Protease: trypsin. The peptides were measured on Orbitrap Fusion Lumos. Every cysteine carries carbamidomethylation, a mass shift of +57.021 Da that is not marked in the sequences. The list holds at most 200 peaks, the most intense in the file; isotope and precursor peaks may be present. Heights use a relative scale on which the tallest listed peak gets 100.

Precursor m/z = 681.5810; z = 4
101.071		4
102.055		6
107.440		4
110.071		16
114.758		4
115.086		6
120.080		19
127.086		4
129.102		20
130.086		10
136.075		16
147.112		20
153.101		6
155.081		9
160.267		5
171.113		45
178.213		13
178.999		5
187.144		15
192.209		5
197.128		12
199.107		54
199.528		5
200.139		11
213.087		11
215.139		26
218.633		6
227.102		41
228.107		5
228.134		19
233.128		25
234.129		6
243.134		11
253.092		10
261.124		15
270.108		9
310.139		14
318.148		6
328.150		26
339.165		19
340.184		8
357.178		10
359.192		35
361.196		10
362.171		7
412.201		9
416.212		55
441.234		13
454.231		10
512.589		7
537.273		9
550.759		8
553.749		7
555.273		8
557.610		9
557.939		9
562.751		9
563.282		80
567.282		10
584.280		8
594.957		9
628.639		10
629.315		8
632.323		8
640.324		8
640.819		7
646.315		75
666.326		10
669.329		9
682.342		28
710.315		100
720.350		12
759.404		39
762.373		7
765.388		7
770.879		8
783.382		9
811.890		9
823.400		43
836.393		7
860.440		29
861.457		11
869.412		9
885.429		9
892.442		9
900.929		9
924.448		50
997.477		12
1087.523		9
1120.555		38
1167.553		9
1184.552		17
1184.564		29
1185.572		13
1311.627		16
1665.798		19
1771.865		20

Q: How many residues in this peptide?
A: Residue count: 23.

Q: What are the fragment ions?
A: imm Q 101.071 | imm E 102.055 | imm H 110.071 | imm F 120.080 | int. GP-CO 127.086 | y(1)-H2O 129.102 | y(1)-NH3 130.086 | imm Y 136.075 | y(1) 147.112 | int. GP 155.081 | a(2) 171.113 | int. TI-CO 187.144 | int. TI-H2O 197.128 | b(2) 199.107 | int. LN-CO 200.139 | int. PD 213.087 | int. TI 215.139 | int. PE 227.102 | int. PE 13C 228.107 | int. LN 228.134 | int. PY-CO 233.128 | int. PY-CO 13C 234.129 | int. EL 243.134 | int. HD 253.092 | int. PY 261.124 | int. GPD 270.108 | b(3)-H2O 310.139 | b(3) 328.150 | int. ELN-H2O 339.165 | int. PEL 340.184 | int. ELN 357.178 | y(3) 359.192 | int. TPY 362.171 | y(7) 2+ 412.201 | y(4) 416.212 | b(4) 441.234 | int. PELN 454.231 | b(5) 555.273 | y(5) 563.282 | y(6)-CH4SO 646.315 | int. PELNLD 682.342 | y(6) 710.315 | y(7)-CH4SO 759.404 | b(7) 783.382 | y(7) 823.400 | y(8) 924.448 | y(10) 1184.564 | y(10) 13C 1185.572 | y(22) 2+ 1311.627 | y(14) 1665.798

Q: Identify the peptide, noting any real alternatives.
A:
1. TPELNLDQFHDKTPYTIM[Oxidation]FGPDK | confident

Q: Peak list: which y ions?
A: y1, y3, y4, y5, y6, y7, y8, y10, y14 and y22.

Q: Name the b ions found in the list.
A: b2, b3, b4, b5 and b7.